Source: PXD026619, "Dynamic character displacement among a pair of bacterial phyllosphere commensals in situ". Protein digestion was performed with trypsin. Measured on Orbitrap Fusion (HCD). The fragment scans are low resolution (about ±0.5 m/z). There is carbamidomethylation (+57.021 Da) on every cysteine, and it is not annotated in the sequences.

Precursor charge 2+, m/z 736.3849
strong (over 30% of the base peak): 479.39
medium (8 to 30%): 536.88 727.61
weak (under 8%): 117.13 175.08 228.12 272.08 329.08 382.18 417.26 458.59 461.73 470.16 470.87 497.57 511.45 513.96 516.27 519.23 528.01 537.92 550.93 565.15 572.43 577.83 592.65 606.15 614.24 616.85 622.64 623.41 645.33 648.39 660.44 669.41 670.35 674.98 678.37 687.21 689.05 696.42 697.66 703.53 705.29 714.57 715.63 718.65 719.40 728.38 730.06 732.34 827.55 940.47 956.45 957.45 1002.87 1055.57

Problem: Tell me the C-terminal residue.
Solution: Arginine, R.

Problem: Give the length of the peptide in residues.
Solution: It has 13 residues.

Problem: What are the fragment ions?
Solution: 175.08 -> y1, 516.27 -> y4, 479.39 -> y8++, 536.88 -> y9++, 228.12 -> b2, 1055.57 -> b10, 727.61 -> prec-H2O++

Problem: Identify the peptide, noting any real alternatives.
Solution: VQTADGVREVQNR [firm, 99%]

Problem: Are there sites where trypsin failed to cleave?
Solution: 1 in total, after R8.